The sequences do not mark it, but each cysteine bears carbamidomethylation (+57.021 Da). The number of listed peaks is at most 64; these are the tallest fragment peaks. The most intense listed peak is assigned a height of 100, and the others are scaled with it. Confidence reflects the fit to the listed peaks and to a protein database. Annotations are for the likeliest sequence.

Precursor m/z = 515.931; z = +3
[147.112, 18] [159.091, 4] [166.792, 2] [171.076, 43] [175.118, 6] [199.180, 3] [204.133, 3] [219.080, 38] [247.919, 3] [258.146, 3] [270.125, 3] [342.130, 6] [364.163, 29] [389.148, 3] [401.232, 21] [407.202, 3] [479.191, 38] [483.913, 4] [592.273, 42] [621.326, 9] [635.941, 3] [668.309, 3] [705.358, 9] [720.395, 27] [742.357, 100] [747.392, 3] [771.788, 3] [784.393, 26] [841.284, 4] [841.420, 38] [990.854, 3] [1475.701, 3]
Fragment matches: 147.11 -> y1 | 204.13 -> y2 | 342.13 -> int(PED) | 364.16 -> y3 | 389.15 -> int(IN(deam)C) | 401.23 -> b3 | 479.19 -> y4 | 592.27 -> y5 | 705.36 -> y6 | 742.36 -> b6 | 841.42 -> b7
Peptide matches:
1. RIMPEDVIIN(deam)CGK (high)
Mods: deamidation on N10; Theoretical neutral mass: 1544.7691 Da; Share of listed intensity explained: 61%; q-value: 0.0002; Organism: Caenorhabditis elegans; Order not fixed by the main ion series: R1-M3, P4-D6

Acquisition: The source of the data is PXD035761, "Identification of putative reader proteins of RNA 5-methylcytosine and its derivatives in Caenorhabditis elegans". Source species: Caenorhabditis elegans. Proteins were cut into peptides with trypsin. Mass spectrometer: Q Exactive. Multiply charged fragments may be listed at their singly charged m/z, since the data were charge-deconvoluted.